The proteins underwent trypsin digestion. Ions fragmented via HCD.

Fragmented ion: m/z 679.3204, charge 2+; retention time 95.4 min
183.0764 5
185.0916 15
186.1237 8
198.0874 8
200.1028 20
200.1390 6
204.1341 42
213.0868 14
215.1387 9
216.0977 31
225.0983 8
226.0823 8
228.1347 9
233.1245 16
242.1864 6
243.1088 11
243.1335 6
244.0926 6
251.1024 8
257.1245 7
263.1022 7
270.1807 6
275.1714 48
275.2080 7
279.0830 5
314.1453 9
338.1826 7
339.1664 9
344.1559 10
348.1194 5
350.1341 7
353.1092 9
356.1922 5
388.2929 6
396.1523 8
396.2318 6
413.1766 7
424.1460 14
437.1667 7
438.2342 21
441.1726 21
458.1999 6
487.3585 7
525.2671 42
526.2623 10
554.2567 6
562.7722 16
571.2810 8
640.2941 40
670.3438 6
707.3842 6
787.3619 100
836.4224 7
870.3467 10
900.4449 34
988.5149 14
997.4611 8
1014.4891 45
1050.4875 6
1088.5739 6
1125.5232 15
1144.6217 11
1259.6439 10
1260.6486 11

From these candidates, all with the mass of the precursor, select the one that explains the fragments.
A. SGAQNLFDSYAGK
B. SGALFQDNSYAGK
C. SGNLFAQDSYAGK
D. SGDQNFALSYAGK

A, peptide SGAQNLFDSYAGK. The b and y ion matches total 12 for A, 5 for B, 5 for C and 4 for D.

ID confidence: near certain, 99%
Ion assignments:
787.3619,y7
275.1714,y3
1014.4891,y9
525.2671,y5
204.1341,y2
640.2941,y6
900.4449,y8
216.0977,b3
441.1726,b5-NH3
438.2342,y4
200.1028,int AQ
562.7722,y10-H2O²⁺
1125.5232,y10-NH3
243.1088,int QN
344.1559,b4
228.1347,int NL
314.1453,int AQN
198.0874,b3-H2O
571.2810,b6
251.1024,int SY
186.1237,y2-H2O
997.4611,y9-NH3
350.1341,int FDS
437.1667,int DSYA
263.1022,int FD
257.1245,int GAQ
458.1999,b5
200.1390,int NL-CO
554.2567,b6-NH3
356.1922,int QNL